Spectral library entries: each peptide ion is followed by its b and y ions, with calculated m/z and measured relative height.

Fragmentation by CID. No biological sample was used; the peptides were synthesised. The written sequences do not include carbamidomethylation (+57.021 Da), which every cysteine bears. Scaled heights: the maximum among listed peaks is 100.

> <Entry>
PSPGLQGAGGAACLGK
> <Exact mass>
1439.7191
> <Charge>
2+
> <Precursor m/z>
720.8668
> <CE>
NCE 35
m/z RA label
452.250 1 b5
477.249 2 y4
548.286 2 y5
580.309 3 b6
619.323 2 y6
628.824 100 y14(2+)
672.340 5 y15(2+)
676.345 2 y7
708.367 2 b8
733.366 6 y8
804.403 3 y9
861.425 12 y10
893.448 1 b11
964.485 1 b12
989.483 5 y11
1159.589 1 y13
1237.599 2 b14
1256.642 3 y14

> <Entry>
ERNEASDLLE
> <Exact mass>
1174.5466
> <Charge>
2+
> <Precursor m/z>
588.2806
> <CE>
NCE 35
m/z RA label
261.145 15 y2
286.151 2 b2
374.229 4 y3
400.194 3 b3
401.670 4 b7(2+)
458.212 30 b8(2+)
489.255 7 y4
514.754 100 b9(2+)
523.759 4 y9(2+)
529.237 29 b4
576.288 32 y5
600.274 9 b5
647.325 3 y6
687.306 7 b6
776.367 2 y7
802.333 8 b7
890.410 2 y8
915.417 51 b8
1028.501 43 b9

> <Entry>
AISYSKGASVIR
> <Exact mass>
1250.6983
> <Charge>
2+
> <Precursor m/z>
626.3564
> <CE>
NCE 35
m/z RA label
185.128 2 b2
272.160 4 b3
288.203 2 y2
365.732 4 y7(2+)
387.271 2 y3
389.708 4 b8(2+)
409.248 9 y8(2+)
435.224 1 b4
474.303 8 y4
490.780 21 y9(2+)
522.256 4 b5
534.296 100 y10(2+)
539.301 1 b11(2+)
545.341 10 y5
590.838 12 y11(2+)
602.362 73 y6
650.351 2 b6
707.372 3 b7
730.457 26 y7
778.409 3 b8
817.489 40 y8
964.510 3 b10
980.552 10 y9
1067.584 22 y10
1077.594 5 b11

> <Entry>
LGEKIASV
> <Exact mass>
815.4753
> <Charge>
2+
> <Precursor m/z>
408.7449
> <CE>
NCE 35
m/z RA label
118.086 10 y1
171.113 32 b2
205.118 81 y2
214.629 5 b4(2+)
271.171 5 b5(2+)
276.155 10 y3
300.155 12 b3
306.689 4 b6(2+)
323.692 6 y6(2+)
350.205 51 b7(2+)
352.203 42 y7(2+)
389.239 5 y4
428.250 10 b4
517.334 22 y5
541.334 17 b5
612.372 100 b6
646.377 73 y6
699.404 91 b7
703.398 77 y7

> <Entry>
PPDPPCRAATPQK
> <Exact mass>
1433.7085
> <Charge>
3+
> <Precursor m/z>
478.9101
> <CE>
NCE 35
m/z RA label
147.113 2 y1
195.113 1 b2
310.140 39 b3
372.224 4 y3
407.193 2 b4
410.692 2 b7(2+)
473.272 13 y4
514.769 2 y9(2+)
532.253 12 b10(2+)
563.295 100 y10(2+)
580.779 2 b11(2+)
615.346 2 y6
620.809 6 y11(2+)
644.809 28 b12(2+)
664.276 3 b6
669.335 18 y12(2+)

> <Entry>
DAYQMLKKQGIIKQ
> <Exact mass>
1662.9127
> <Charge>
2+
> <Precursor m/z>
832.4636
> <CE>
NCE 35
m/z RA label
275.171 5 y2
350.135 4 b3
388.255 4 y3
478.193 4 b4
501.340 1 y4
558.361 5 y5
593.871 2 y10(2+)
609.234 10 b5
638.840 2 b11(2+)
657.900 5 y11(2+)
686.420 10 y6
695.382 8 b12(2+)
722.318 8 b6
739.432 10 y12(2+)
759.429 100 b13(2+)
774.950 26 y13(2+)
814.515 46 y7
942.609 14 y8
978.508 7 b8
1055.693 11 y9
1106.566 7 b9
1163.588 2 b10
1186.734 8 y10
1276.672 15 b11
1314.793 2 y11
1389.756 14 b12

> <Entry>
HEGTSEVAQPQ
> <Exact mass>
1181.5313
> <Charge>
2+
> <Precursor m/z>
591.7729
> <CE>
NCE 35
m/z RA label
244.129 33 y2
267.109 5 b2
370.664 3 b7(2+)
372.188 3 y3
443.225 1 y4
518.738 100 b10(2+)
542.293 3 y5
671.336 3 y6
740.321 5 b7
811.358 7 b8
939.417 59 b9
1036.469 26 b10

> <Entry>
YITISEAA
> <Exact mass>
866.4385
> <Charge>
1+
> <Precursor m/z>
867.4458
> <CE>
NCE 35
m/z RA label
378.202 7 b3
490.251 7 y5
491.286 10 b4
578.318 20 b5
591.298 19 y6
704.383 3 y7
707.361 42 b6
778.398 100 b7

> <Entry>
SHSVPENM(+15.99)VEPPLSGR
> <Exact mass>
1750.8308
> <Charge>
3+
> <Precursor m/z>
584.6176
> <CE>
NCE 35
m/z RA label
225.098 1 b2
232.140 1 y2
254.629 18 b5(2+)
265.158 6 y5(2+)
313.685 48 y6(2+)
319.172 5 y3
378.206 5 y7(2+)
411.199 11 b4
427.740 4 y8(2+)
432.257 3 y4
449.690 26 b8(2+)
499.224 37 b9(2+)
501.258 5 y9(2+)
529.309 9 y5
558.279 4 y10(2+)
563.745 93 b10(2+)
612.272 3 b11(2+)
626.362 100 y6
637.294 2 b6
671.327 18 y12(2+)
717.340 6 b13(2+)
751.337 11 b7
755.405 41 y7
760.856 3 b14(2+)
854.473 14 y8
898.372 10 b8
997.441 7 b9
1126.483 15 b10

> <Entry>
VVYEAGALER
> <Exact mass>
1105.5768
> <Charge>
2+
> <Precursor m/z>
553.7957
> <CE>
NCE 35
m/z RA label
175.119 8 y1
199.144 23 b2
304.162 10 y2
362.207 10 b3
417.246 12 y3
454.727 65 y8(2+)
488.283 10 y4
491.250 16 b4
504.261 3 y9(2+)
545.304 90 y5
562.287 7 b5
616.341 33 y6
619.309 5 b6
690.346 8 b7
745.384 21 y7
803.430 7 b8
908.447 100 y8
932.472 7 b9
1007.516 2 y9

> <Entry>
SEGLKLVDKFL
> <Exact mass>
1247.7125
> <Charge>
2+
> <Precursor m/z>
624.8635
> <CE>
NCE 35
m/z RA label
217.082 12 b2
274.103 19 b3
279.170 37 y2
364.221 4 b7(2+)
387.187 16 b4
407.265 25 y3
421.735 1 b8(2+)
431.773 4 y7(2+)
485.782 8 b9(2+)
488.315 4 y8(2+)
515.282 5 b5
516.826 52 y9(2+)
522.292 21 y4
559.316 100 b10(2+)
581.348 15 y10(2+)
628.366 3 b6
727.435 41 b7
734.445 25 y6
842.462 58 b8
862.540 29 y7
970.557 74 b9
975.624 4 y8
1032.645 10 y9
1117.625 3 b10

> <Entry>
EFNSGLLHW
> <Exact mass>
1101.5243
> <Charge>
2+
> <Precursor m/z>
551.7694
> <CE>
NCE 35
m/z RA label
205.097 14 y1
277.118 8 b2
342.156 76 y2
391.161 4 b3
413.714 18 y7(2+)
449.725 2 b8(2+)
455.240 100 y3
478.193 5 b4
487.248 2 y8(2+)
568.324 30 y4
625.346 85 y5
648.299 4 b6
712.378 43 y6
761.383 4 b7
826.421 30 y7
898.442 12 b8

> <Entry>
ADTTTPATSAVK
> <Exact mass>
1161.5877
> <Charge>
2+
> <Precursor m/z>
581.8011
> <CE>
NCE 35
m/z RA label
246.181 2 y2
288.119 3 b3
317.218 1 y3
387.721 2 y8(2+)
389.167 5 b4
438.245 1 y9(2+)
488.769 14 y10(2+)
490.214 41 b5
505.298 5 y5
546.283 7 y11(2+)
576.335 2 y6
658.304 4 b7
673.388 100 y7
774.436 16 y8
846.384 2 b9
875.483 9 y9
917.421 2 b10
976.531 3 y10
1016.490 5 b11

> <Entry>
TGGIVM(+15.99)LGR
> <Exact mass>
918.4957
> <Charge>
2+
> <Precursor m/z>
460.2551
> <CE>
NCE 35
m/z RA label
159.076 4 b2
175.119 2 y1
216.098 14 b3
232.140 7 y2
296.168 4 y5(2+)
329.182 30 b4
345.224 10 y3
352.710 2 y6(2+)
381.221 9 y7(2+)
409.731 8 y8(2+)
428.250 17 b5
492.260 29 y4
575.286 3 b6
591.328 100 y5
688.370 4 b7
704.412 5 y6
745.391 1 b8
761.434 13 y7
818.455 2 y8